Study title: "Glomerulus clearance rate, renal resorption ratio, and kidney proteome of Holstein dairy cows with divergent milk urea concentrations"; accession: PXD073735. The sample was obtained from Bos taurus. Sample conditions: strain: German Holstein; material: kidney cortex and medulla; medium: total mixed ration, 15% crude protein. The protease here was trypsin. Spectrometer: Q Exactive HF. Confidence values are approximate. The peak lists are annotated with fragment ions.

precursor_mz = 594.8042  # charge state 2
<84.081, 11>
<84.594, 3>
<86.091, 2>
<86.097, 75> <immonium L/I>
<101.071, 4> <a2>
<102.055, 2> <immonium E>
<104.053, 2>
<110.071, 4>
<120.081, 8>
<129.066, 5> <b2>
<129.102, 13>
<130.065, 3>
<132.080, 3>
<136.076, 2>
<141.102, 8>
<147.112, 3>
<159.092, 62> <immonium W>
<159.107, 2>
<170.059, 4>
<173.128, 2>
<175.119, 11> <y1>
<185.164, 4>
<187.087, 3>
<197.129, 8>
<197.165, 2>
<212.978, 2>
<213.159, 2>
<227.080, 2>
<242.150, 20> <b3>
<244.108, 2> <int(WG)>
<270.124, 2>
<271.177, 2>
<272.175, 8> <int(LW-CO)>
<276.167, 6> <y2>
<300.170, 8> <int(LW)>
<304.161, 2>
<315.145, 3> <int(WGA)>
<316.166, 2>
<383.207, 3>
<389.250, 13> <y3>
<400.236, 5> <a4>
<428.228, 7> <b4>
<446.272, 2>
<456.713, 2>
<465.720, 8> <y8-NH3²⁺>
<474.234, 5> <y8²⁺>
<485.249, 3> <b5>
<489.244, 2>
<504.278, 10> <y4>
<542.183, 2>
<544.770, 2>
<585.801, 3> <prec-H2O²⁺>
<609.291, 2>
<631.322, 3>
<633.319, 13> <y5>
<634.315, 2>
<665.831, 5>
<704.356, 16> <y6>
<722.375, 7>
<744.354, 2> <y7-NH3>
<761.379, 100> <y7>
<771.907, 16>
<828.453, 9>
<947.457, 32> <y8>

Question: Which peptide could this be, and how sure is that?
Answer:
#1 GALWGAEDITR: 99%